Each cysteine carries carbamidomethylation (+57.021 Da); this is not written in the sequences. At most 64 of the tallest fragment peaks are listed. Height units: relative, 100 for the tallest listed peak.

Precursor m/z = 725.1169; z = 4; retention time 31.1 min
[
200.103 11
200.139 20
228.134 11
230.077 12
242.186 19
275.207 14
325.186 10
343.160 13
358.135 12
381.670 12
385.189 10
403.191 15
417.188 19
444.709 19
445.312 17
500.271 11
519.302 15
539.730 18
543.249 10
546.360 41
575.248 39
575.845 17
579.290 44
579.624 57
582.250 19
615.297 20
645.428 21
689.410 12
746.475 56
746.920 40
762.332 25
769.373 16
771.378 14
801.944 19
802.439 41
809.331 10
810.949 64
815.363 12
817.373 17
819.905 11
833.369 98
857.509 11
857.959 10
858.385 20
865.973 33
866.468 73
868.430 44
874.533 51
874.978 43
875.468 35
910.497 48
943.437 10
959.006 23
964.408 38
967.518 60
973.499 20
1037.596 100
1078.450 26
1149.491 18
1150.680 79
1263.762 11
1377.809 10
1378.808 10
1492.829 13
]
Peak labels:
y2	275.207
y4	445.312
y5	546.360
y6	645.428
y7	746.475
y8	874.533
y9	1037.596
y9++	519.302
y10	1150.680
y10++	575.845
y11	1263.762
y12	1377.809
y12++	689.410
y13	1492.829
y13++	746.920
y14++	810.949
y15++	874.978
y16++	910.497
y17++	967.518
b2	242.186
b4	500.271
b5	615.297
b6	762.332
b6++	381.670
b7	833.369
b7++	417.188
b8	964.408
b9	1078.450
b9++	539.730
b10	1149.491
b10++	575.248
y8-NH3	857.509
y14-H2O++	801.944
y14-NH3++	802.439
y15-H2O++	865.973
y15-NH3++	866.468
y17-NH3++	959.006
b7-CH4SO	769.373
b7-H2O	815.363
b14-NH3++	809.331
int(AQ)	200.103
int(NI-CO)	200.139
int(NI)	228.134
int(DN)	230.077
int(DNI)	343.160
int(QDN)	358.135
y12 M+1	1378.808
Match: LKEEDM(ox)AMNAQQDNILYQTVTGLKK
Estimated confidence: confident, 99%
Formula: C123H205N33O43S2; Intensity explained: 79%; Bond coverage: 20 of 24; Protein: Serine/threonine-protein kinase RIO1 (RIOK1, Q9BRS2); Protein positions: 450-474; Precursor neutral mass: 2896.438 Da

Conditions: The sample originates from Homo sapiens. Conditions of this sample: strain: HEK293T; material: cells. Digested with trypsin. The fragmentation method was HCD.